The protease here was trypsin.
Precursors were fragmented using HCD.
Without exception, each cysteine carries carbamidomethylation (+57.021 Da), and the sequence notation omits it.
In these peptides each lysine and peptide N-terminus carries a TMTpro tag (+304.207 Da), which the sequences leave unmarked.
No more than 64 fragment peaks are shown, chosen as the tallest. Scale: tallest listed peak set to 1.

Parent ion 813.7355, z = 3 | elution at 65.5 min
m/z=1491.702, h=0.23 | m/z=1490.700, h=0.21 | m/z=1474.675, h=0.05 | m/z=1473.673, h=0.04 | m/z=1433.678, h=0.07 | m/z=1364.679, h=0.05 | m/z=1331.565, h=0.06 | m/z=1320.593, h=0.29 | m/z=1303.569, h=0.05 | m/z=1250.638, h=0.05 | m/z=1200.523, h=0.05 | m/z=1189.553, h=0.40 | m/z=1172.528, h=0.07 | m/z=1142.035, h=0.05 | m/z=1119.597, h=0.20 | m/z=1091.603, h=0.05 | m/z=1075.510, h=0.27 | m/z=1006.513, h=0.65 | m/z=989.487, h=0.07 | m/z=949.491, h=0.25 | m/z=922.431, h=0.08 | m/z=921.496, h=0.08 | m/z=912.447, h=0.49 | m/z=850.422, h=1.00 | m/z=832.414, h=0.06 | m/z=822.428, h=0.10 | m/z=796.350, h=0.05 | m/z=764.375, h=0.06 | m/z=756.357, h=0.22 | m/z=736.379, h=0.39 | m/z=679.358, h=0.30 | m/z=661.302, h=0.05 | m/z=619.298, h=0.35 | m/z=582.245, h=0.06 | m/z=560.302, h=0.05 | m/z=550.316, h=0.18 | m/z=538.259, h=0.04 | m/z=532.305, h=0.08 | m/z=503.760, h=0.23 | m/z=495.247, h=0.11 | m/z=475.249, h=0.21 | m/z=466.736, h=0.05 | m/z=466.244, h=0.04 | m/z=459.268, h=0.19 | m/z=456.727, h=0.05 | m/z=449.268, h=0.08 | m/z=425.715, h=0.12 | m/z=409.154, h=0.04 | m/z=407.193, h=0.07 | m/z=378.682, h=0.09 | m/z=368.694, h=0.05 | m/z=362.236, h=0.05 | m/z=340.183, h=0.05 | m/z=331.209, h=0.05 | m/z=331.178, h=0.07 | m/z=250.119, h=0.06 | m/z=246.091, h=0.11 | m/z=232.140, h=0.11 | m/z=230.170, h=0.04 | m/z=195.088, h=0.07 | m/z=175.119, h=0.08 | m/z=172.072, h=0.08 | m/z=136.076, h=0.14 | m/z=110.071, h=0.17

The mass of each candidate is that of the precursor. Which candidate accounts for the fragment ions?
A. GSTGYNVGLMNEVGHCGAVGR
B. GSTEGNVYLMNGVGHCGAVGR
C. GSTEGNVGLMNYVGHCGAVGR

Answer: C

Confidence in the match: 0.99
Assigned peaks: b6 850.422; b8 1006.513; y9 912.447; y11 1189.553; b5 736.379; y6 619.298; b4 679.358; y12 1320.593; y10 1075.510; b7 949.491; y14+i 1491.702; y7 756.357; y14 1490.700; b9 1119.597; y5 459.268; b3 550.316; imm. H 110.071; imm. Y 136.076; y2 232.140; internal-MN 246.091; a6 822.428; y7(2+) 378.682; y1 175.119; b2 449.268; b3-18 532.305; a7 921.496; internal-GN 172.072; b8-17 989.487; y11-17 1172.528; internal-GH 195.088; y13 1433.678; y8(2+) 407.193; b6-18 832.414; b10 1250.638; a9 1091.603; y12-17 1303.569; y8-17 796.350; b1 362.236; y3 331.209; y9(2+) 456.727; b11 1364.679; y14-17+i 1474.675; internal-MNY 409.154; y10(2+) 538.259; y14-17 1473.673